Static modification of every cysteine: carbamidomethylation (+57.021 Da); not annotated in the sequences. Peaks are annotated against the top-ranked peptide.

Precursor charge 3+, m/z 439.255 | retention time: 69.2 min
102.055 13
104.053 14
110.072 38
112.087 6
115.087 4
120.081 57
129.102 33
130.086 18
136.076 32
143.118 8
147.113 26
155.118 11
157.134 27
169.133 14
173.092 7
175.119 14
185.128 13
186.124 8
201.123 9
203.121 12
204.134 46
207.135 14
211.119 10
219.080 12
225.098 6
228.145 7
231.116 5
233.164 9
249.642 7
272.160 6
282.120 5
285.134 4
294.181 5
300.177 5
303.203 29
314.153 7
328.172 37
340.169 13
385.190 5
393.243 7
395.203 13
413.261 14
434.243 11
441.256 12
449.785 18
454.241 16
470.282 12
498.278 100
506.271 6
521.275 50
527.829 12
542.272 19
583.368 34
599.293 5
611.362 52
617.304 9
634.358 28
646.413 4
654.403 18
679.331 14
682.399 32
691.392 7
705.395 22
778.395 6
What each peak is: 147.11 = y1 +K | 204.13 = y2 +G | 303.20 = y3 +V | 434.24 = y4 +M | 521.28 = y5 +S | 634.36 = y6 +L | 705.40 = y7 +A | 328.17 = b3 +RGN | 441.26 = b4 +I | 498.28 = b5 +G | 249.64 = b5^2 | 611.36 = b6 +L | 682.40 = b7 +A | 129.10 = y1-H2O | 130.09 = y1-NH3 | 186.12 = y2-H2O | 300.18 = a3 | 413.26 = a4 | 470.28 = a5 | 583.37 = a6 | 654.40 = a7 | 157.13 = LA-CO internal | 185.13 = LA internal | 201.12 = LS internal | 203.12 = MV-CO internal | 219.08 = SM internal | 231.12 = MV internal | 272.16 = ALS internal | 104.05 = M immonium | 112.09 = R-NH3 immonium
Putative peptide: RGNIGLALSMVGK, high, 99%
Modifications: none; Calculated monoisotopic mass: 1314.7442 Da; Share of listed intensity explained: 63%; Cleavages seen: 10 of 12; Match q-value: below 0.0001; Stretches of unproven order: R1-N3

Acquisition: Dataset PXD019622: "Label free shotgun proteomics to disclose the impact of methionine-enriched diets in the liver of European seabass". Origin (species): Dicentrarchus labrax. Conditions of this sample: material: liver; time: 85 days of feeding. The digest was prepared with trypsin. Instrument of acquisition: Q Exactive.